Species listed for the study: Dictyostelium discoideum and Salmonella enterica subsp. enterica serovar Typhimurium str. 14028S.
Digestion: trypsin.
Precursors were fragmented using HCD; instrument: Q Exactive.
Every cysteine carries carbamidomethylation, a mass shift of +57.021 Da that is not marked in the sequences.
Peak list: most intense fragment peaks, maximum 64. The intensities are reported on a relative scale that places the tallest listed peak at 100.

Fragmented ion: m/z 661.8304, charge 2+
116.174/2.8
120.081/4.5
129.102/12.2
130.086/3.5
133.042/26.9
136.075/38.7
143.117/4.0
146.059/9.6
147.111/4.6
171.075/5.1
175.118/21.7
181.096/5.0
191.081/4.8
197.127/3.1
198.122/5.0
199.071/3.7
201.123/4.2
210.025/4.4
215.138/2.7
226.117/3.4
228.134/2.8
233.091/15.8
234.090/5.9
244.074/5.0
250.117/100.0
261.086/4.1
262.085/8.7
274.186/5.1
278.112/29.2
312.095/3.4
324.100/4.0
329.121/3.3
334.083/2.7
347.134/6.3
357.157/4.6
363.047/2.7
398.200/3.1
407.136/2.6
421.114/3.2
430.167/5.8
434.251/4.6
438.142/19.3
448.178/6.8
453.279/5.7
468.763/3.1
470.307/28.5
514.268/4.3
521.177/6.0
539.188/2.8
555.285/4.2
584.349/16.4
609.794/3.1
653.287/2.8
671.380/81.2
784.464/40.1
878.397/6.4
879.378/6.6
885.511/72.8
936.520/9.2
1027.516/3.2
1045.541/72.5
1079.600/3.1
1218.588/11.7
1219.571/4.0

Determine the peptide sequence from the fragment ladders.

The precursor at m/z 661.8304 with charge 2+ has a neutral mass of 1321.646 Da.

y series, reading in from the C-terminus, initial value water plus a proton (19.018):
y1 175.118: +156.100 = R
y2 274.186: +99.068 = V
y4 470.307: +196.121 = a gap (could be P + V, in either order)
y5 584.349: +114.042 = N
y6 671.380: +87.031 = S
y7 784.464: +113.084 = L/I
y8 885.511: +101.047 = T
y9 1045.541: +160.030 = C(+57.02)
Remainder from the last y ion to MH+: 277.11 = a gap (could be N + Y, in either order)

Start at 1.007 (a proton) and follow the b series from the N-terminus:
b2 278.112: +277.105 = a gap (could be N + Y, in either order)
b3 438.142: +160.030 = C(+57.02)
b4 539.188: +101.046 = T

That gives [277.105 Da]CTLSN[196.121 Da]VR; these steps do not settle the rest. L is written for L/I.

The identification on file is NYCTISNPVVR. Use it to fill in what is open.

NY weighs 277.106, for the gap of 277.105.
PV weighs 196.121, for the gap of 196.121.
Total: 1321.645 Da calculated, 1321.646 Da from the precursor.

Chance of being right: 99%
Identified fragments: {"133.04": "imm. C(cam)", "136.08": "imm. Y", "175.12": "y1", "197.13": "internal PV", "201.12": "internal IS", "215.14": "internal TI", "234.09": "internal CT-CO", "244.07": "internal CT-H2O", "250.12": "a2", "261.09": "b2-NH3", "262.09": "internal CT", "274.19": "y2", "278.11": "b2", "324.10": "internal YC", "398.20": "internal SNPV", "421.11": "b3-NH3", "434.25": "y8-H2O 2+", "438.14": "b3", "453.28": "y4-NH3", "470.31": "y4", "514.27": "y9-H2O 2+", "521.18": "b4-H2O", "539.19": "b4", "584.35": "y5", "671.38": "y6", "784.46": "y7", "885.51": "y8", "1045.54": "y9"}